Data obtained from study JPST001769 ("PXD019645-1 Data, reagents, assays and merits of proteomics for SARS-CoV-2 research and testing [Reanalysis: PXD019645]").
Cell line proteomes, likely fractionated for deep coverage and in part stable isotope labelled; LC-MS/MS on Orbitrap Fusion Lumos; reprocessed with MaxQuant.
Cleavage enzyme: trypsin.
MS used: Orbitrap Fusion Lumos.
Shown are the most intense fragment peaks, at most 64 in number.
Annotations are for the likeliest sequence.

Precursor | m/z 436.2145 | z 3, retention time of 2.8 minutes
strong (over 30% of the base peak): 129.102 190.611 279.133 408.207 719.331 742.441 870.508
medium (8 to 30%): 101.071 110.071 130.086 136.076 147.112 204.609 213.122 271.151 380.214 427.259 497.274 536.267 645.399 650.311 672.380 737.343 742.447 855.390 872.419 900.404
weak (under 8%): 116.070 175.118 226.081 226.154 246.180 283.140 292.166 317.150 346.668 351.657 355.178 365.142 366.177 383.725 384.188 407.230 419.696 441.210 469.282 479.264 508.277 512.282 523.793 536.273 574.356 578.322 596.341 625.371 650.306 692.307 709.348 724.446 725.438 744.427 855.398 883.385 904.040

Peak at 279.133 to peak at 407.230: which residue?
Between the peaks lies a gap of 128.097, matching lysine (K), for which the residue mass is 128.095.

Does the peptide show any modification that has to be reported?
No, none to report.

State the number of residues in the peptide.
Residue count: 11.

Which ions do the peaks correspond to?
101.071 -> immonium Q, 110.071 -> immonium H, 136.076 -> immonium Y, 204.609 -> b4²⁺, 271.151 -> b3, 279.133 -> y2, 365.142 -> internal NSY, 380.214 -> a4, 407.230 -> y3, 408.207 -> b4, 441.210 -> y7-H2O²⁺, 508.277 -> a5, 536.267 -> b5, 650.311 -> b6, 709.348 -> a7, 719.331 -> b7-H2O, 737.343 -> b7, 883.385 -> b8-NH3, 900.404 -> b8

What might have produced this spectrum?
RGGHQNSYKPY (0.99)